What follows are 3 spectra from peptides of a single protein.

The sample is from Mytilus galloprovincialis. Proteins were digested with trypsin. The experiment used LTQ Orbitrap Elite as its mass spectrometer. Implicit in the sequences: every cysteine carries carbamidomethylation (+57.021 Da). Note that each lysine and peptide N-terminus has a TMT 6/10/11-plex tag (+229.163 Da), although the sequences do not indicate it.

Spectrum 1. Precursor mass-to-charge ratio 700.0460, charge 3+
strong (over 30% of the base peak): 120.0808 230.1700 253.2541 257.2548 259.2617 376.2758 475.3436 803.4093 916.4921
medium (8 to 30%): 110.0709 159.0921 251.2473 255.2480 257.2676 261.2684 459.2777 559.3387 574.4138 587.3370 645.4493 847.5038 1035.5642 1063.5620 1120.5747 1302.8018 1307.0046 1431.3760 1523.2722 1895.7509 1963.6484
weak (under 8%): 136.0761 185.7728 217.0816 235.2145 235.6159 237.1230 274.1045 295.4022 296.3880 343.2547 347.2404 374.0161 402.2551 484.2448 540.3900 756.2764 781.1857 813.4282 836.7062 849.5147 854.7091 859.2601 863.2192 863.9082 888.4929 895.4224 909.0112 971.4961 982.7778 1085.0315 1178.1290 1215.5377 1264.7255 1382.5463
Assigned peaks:
ion	m/z
imm F	120.0808
int. TD	217.0816
whole tag	230.1700
int. SDA	274.1045
y1+	376.2758
b2+	402.2551
b3+	459.2777
y2+	475.3436
a4+	559.3387
y3+	574.4138
b4+	587.3370
y4+	645.4493
b6+	803.4093
y6+	847.5038
a7+	888.4929
b7+	916.4921
y8+	1035.5642
b8+	1063.5620
b9+	1120.5747
ID: ATGQTDLFGMSDAVVK - high, 99%

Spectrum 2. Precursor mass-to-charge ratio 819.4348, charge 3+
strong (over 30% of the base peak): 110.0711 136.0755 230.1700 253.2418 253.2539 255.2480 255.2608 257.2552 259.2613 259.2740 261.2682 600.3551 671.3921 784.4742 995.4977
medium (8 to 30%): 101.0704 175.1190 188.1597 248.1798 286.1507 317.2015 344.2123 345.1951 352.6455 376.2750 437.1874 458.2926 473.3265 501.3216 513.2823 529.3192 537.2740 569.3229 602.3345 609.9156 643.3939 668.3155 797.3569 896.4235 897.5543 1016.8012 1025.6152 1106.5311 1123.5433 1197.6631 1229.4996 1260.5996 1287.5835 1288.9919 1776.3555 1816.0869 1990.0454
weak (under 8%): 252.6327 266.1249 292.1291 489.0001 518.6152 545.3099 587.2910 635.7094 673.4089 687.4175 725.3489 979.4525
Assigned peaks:
ion	m/z
imm Q	101.0704
imm H	110.0711
imm Y	136.0755
y1+	175.1190
whole tag	230.1700
y2-NH3+	286.1507
int. QGNH	437.1874
a3+	501.3216
b3+	529.3192
y4+	537.2740
b4+	600.3551
a5+	643.3939
y5+	668.3155
b5+	671.3921
b6+	784.4742
y6+	797.3569
y7+	896.4235
b7+	897.5543
y8+	995.4977
b8+	1025.6152
y9-NH3+	1106.5311
y9+	1123.5433
y10+	1260.5996
ID: LGEAALLQGNHQVVEMAYQR - high, 99%

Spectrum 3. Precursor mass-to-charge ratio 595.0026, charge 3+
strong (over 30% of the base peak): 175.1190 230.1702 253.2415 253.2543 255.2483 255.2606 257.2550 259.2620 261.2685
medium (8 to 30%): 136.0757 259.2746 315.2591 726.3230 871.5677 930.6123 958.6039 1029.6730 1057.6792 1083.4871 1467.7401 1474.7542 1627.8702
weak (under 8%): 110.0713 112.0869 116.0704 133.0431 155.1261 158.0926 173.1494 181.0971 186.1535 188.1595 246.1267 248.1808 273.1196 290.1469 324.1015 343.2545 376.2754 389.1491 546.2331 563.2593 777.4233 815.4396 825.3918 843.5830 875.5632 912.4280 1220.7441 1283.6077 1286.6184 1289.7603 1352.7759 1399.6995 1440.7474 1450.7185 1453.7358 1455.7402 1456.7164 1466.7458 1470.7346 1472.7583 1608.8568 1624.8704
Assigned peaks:
ion	m/z
imm R-NH3	112.0869
imm C(cam)	133.0431
imm Y	136.0757
y1-NH3+	158.0926
y1+	175.1190
whole tag	230.1702
y2-NH3+	273.1196
y2+	290.1469
a1+	315.2591
b1+	343.2545
y4-NH3+	546.2331
y4+	563.2593
y5+	726.3230
y6+	825.3918
a4+	843.5830
b4+	871.5677
y7+	912.4280
a5+	930.6123
b5+	958.6039
b6+	1057.6792
y9+	1083.4871
b7+	1220.7441
y10+	1440.7474
ID: IKGNSVYCLDR - high, 99%

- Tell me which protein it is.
  Coatomer subunit alpha (MGAL_10B085042, A0A8B6EAM9).

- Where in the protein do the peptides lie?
  ATGQTDLFGMSDAVVK (185-200), IKGNSVYCLDR (575-585), LGEAALLQGNHQVVEMAYQR (679-698).

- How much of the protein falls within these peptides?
  They cover 4% of the protein, 47 of its 1225 residues.